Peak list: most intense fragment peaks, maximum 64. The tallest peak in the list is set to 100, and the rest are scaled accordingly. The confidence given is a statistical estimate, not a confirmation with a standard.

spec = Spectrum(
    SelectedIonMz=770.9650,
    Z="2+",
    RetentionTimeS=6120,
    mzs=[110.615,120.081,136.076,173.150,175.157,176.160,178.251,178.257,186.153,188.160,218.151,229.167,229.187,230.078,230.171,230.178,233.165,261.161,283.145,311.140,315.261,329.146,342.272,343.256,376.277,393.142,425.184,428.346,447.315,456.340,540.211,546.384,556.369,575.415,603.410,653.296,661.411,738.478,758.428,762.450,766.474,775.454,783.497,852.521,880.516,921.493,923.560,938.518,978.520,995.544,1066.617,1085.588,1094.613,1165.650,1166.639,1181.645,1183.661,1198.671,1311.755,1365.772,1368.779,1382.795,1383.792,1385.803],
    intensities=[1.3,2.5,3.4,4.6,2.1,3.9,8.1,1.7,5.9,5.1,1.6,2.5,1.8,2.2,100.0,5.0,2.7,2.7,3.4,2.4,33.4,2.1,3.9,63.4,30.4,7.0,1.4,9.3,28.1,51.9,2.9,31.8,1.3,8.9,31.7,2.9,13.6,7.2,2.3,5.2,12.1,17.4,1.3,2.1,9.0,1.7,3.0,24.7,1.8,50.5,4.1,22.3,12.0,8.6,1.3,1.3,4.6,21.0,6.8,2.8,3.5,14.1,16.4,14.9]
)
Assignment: (tmt)-LLFYNDVAK(tmt) - 0.99
PTMs: a TMT 6/10/11-plex tag on the N-terminus and a TMT 6/10/11-plex tag on K9; Formula: C68[13C]8H119N13[15N]2O18; Theoretical neutral mass: 1539.9067 Da; Explained intensity: 84%; Protein match: histidine kinase (Dhaf_0916, B8FY92); Location: 278-286; Observed mass: 1539.915 Da; Residues whose order the peaks leave open: none
Ions assigned: [(376.277, "y(1)+"), (447.315, "y(2)+"), (546.384, "y(3)+"), (661.411, "y(4)+"), (775.454, "y(5)+"), (938.518, "y(6)+"), (1085.588, "y(7)+"), (1198.671, "y(8)+"), (343.256, "b(1)+"), (456.340, "b(2)+"), (603.410, "b(3)+"), (766.474, "b(4)+"), (880.516, "b(5)+"), (995.544, "b(6)+"), (1094.613, "b(7)+"), (1165.650, "b(8)+"), (758.428, "y(5)-NH3+"), (921.493, "y(6)-NH3+"), (1181.645, "y(8)-NH3+"), (978.520, "b(6)-NH3+"), (315.261, "a(1)+"), (428.346, "a(2)+"), (575.415, "a(3)+"), (738.478, "a(4)+"), (852.521, "a(5)+"), (1066.617, "a(7)+"), (762.450, "precursor-NH3++"), (230.078, "internal ND"), (233.165, "internal LF-CO"), (261.161, "internal LF"), (283.145, "internal FY-CO"), (311.140, "internal FY"), (329.146, "internal NDV"), (393.142, "internal YND"), (425.184, "internal FYN"), (540.211, "internal FYND"), (120.081, "imm. F"), (136.076, "imm. Y"), (230.171, "tag ion")]

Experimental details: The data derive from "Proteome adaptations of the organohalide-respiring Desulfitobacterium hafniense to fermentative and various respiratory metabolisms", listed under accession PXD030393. Source species: Desulfitobacterium hafniense DCB-2. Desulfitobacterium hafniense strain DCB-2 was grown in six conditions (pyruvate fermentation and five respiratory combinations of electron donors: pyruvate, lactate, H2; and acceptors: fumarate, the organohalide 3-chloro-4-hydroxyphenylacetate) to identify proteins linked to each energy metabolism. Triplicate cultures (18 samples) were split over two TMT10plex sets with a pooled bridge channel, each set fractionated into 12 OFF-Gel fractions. Experimental condition: strain: DCB-2; material: cells; extract: OFF-Gel peptide fraction; fraction: 06. Digestion enzyme: trypsin. Instrument: Orbitrap Fusion Lumos; fragmentation: HCD.